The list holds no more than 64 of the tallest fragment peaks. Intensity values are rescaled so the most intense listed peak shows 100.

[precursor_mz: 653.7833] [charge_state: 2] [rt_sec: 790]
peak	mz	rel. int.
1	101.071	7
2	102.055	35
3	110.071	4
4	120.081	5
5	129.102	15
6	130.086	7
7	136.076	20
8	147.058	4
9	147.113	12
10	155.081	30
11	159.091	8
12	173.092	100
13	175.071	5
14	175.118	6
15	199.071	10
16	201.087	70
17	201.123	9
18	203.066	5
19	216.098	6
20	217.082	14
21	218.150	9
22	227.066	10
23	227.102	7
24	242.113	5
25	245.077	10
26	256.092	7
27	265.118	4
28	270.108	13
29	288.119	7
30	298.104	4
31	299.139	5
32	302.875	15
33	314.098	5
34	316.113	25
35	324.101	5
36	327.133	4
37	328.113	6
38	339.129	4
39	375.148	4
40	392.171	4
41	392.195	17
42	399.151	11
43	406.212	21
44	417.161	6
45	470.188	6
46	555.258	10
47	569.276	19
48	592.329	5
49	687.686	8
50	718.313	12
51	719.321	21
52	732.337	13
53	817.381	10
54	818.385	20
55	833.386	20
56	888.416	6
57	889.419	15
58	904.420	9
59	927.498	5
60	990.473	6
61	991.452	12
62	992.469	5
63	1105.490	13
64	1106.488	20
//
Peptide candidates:
#1 AEDSATYYC[Carbamidomethyl]VK | 99%
PTMs: carbamidomethylation on C9; Molecular formula: C56H83N13O21S; Calculated monoisotopic mass: 1305.5547 Da; Mass error: -2.0 ppm; Intensity explained: 58%; Bond coverage: 8 of 10; Observed mass: 1305.552 Da
What each peak is:
147.113: y(1)
406.212: y(3)
569.276: y(4)
732.337: y(5)
833.386: y(6)
904.420: y(7)
991.452: y(8)
1106.488: y(9)
201.087: b(2)
316.113: b(3)
129.102: y(1)-H2O
130.086: y(1)-NH3
298.104: b(3)-H2O
173.092: a(2)
288.119: a(3)
175.071: internal DS-CO
203.066: internal DS
217.082: internal ED-CO
227.066: internal ED-H2O
245.077: internal ED
265.118: internal TY
299.139: internal YY-CO
324.101: internal YC[Carbamidomethyl]
327.133: internal YY
375.148: internal DSAT
102.055: immonium E
136.076: immonium Y

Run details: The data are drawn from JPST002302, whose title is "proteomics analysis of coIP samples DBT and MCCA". Sample organism: Mus musculus. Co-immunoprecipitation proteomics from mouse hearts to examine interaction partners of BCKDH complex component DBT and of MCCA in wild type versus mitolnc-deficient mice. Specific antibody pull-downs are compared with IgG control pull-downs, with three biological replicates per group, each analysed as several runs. Sample conditions: treatment: IgG control pull-down. Protease used: trypsin. Instrument and fragmentation method: Q Exactive, HCD.